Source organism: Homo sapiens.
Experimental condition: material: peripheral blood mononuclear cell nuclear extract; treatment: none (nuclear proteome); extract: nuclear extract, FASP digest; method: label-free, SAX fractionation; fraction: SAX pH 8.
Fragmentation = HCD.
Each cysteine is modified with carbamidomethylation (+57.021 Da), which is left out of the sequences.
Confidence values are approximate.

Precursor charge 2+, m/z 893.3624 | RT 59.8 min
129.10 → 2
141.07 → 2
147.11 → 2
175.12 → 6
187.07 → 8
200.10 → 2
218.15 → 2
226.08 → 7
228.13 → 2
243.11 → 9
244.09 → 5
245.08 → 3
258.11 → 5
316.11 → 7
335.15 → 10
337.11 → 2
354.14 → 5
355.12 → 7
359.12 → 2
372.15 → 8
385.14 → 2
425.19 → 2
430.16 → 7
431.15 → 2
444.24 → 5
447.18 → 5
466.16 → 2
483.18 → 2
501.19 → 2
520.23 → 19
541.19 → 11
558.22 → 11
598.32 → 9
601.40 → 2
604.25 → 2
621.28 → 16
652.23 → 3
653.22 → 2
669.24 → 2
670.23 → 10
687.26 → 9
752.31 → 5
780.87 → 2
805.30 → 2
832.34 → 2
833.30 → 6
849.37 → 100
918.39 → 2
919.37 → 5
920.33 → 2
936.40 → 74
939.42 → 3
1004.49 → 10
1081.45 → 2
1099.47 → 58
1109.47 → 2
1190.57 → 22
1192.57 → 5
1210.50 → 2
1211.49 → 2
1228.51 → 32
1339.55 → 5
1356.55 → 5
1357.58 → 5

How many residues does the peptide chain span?
The peptide is 15 residues long.

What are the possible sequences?
ADENQEYSPMTGQCR
ID confidence: very strong, 99%
Lower-ranked matches: -

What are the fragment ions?
175.12 [y1], 335.15 [y2], 520.23 [y4], 621.28 [y5], 752.31 [y6], 849.37 [y7], 425.19 [y7^2], 936.40 [y8], 1099.47 [y9], 1228.51 [y10], 187.07 [b2], 316.11 [b3], 430.16 [b4], 558.22 [b5], 687.26 [b6], 604.25 [y5-NH3], 832.34 [y7-NH3], 918.39 [y8-H2O], 919.37 [y8-NH3], 1081.45 [y9-H2O], 1210.50 [y10-H2O], 1339.55 [y11-NH3], 541.19 [b5-NH3], 670.23 [b6-NH3], 920.33 [b8-NH3], 226.08 [int EN-H2O], 243.11 [int NQ], 244.09 [int EN], 245.08 [int DE], 258.11 [int QE], 354.14 [int ENQ-H2O], 359.12 [int DEN], 372.15 [int ENQ], 1211.49 [y10-H2O isotope]